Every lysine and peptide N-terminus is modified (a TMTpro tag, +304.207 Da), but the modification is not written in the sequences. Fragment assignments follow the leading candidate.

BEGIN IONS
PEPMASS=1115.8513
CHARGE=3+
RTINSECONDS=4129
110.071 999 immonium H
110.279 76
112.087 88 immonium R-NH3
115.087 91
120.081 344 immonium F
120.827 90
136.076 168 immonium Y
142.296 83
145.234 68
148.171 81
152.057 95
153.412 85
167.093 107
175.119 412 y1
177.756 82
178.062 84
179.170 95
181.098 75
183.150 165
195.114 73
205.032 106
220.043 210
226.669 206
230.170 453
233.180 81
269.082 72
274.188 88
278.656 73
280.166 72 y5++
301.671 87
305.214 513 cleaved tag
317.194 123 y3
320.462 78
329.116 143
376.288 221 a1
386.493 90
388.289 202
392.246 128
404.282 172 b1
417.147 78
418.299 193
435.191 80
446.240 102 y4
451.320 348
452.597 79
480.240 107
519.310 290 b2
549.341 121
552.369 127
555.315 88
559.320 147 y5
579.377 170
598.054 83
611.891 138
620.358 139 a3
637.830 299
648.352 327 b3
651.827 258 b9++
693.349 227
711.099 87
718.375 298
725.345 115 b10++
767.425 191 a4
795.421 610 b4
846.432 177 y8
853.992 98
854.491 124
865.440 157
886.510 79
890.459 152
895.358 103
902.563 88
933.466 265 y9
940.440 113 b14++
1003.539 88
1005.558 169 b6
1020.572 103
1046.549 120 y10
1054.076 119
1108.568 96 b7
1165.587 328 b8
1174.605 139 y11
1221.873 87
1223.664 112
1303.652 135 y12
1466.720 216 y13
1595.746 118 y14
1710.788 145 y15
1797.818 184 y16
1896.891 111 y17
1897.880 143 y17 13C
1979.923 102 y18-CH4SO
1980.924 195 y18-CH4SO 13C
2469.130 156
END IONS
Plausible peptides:
- VDEFPLCGHM[+15.9949]VSDEYEQLSSEALEAAR, 99%
Mods: oxidation on M10
Molecular formula: C137[13C]7H222N34[15N]2O51S2
Calculated monoisotopic mass: 3344.5502 Da
Explained intensity: 52%
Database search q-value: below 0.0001
Protein: Large ribosomal subunit protein uL16 (RPL10, P27635)
Residues the ladder does not order: P5-L6, S20-A22

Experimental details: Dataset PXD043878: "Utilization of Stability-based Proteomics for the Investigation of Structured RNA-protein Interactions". In terms of species, the sample is from Homo sapiens. The sample: strain: LNCaP; material: nuclear lysate. The digesting enzyme was trypsin. Fragmentation by HCD; spectra measured on Orbitrap Exploris 480.